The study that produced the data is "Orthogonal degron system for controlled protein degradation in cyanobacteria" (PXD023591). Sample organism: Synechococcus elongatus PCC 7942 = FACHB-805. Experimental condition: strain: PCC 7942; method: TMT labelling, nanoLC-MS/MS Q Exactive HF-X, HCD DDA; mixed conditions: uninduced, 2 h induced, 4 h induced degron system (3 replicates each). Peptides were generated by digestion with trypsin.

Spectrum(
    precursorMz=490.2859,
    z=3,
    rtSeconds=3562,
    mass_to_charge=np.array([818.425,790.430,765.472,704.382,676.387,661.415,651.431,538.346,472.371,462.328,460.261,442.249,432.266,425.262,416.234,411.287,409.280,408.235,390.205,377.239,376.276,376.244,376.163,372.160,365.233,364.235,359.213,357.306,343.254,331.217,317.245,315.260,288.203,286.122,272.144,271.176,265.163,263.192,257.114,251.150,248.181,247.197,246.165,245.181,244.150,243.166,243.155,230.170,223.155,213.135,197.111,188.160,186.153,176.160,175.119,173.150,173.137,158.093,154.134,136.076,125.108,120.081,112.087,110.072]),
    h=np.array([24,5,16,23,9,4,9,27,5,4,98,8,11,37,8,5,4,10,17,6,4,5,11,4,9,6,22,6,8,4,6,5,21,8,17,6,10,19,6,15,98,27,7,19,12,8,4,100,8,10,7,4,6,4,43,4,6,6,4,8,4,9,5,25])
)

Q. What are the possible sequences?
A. [TMT6plex]-ETPFNLIHLR - secure, 99%

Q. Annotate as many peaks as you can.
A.
- y1 +R, 175.12
- y2 +L, 288.20
- y3 +H, 425.26
- y3++, 213.14
- y4 +I, 538.35
- y5 +L, 651.43
- y6 +N, 765.47
- b1 +[TMT6plex]-E, 359.21
- b2 +T, 460.26
- b4 +PF, 704.38
- b5 +N, 818.43
- y1-NH3, 158.09
- y2-NH3, 271.18
- y3-NH3, 408.24
- b2-H2O, 442.25
- a1, 331.22
- a2, 432.27
- a4, 676.39
- a5, 790.43
- internal IH-CO, 223.16
- internal IH, 251.15
- internal LIH, 364.24
- imm(H), 110.07
- imm(R-NH3), 112.09
- imm(F), 120.08
- cleaved tag, 230.17

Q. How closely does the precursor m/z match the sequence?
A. The error is -2.9 ppm relative to the theoretical m/z of 490.2873.

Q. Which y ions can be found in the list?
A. y1, y2, y3, y4, y5 and y6.